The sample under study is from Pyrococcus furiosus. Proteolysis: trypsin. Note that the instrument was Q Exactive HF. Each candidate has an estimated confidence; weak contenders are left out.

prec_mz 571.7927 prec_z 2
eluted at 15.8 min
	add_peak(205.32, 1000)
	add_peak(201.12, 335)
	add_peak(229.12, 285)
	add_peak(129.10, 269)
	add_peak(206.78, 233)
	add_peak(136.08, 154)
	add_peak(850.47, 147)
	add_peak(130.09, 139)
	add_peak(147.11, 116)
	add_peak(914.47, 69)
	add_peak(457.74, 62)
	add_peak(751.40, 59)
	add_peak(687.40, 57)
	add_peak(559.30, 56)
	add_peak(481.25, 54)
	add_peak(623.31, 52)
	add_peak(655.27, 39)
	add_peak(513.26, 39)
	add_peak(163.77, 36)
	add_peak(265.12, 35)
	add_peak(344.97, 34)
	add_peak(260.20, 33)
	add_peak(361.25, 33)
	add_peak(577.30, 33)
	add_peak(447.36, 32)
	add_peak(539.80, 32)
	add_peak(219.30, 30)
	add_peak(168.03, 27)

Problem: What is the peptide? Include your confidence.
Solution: VEYKDM[+15.9949]TIK
Conf.: near certain, 99%
Competing matches: none

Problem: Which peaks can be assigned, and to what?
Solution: [(147.11, "y1"), (260.20, "y2"), (361.25, "y3"), (623.31, "y5"), (751.40, "y6"), (914.47, "y7"), (457.74, "y7 2+"), (229.12, "b2"), (129.10, "y1-H2O"), (687.40, "y6-CH4SO"), (850.47, "y7-CH4SO"), (513.26, "y8-H2O 2+"), (201.12, "a2"), (539.80, "p-CH4SO 2+"), (136.08, "immonium Y")]

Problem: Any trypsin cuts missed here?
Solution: Yes, 1: after K4.